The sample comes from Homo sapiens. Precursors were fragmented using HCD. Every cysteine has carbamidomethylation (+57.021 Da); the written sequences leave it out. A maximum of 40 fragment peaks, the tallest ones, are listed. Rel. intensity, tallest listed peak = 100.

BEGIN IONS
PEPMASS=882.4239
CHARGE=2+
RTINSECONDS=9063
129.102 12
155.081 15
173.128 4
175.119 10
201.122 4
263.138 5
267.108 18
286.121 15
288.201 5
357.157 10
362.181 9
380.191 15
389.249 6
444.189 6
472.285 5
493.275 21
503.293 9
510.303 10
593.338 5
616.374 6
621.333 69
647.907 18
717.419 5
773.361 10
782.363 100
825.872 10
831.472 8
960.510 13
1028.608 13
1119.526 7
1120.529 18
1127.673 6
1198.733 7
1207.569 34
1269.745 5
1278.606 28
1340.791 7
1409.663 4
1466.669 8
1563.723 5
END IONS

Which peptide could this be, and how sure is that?
1. ISPGMASCENTLNTLR - 0.99

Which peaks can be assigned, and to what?
mz,ion
782.363,y14^2
1207.569,y10
1278.606,y11
1120.529,y9
155.081,internal PG
286.121,internal PGM
960.510,y8
175.119,y1
773.361,y14-H2O^2
357.157,internal PGMA
825.872,y15^2
503.293,y4
1466.669,y13
831.472,y7
444.189,internal PGMAS
389.249,y3
616.374,y5
717.419,y6
1563.723,y14
288.201,y2
173.128,a2
1409.663,y12
201.122,b2

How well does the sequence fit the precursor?
Calculation gives m/z 882.4244, hence an error of -0.5 ppm.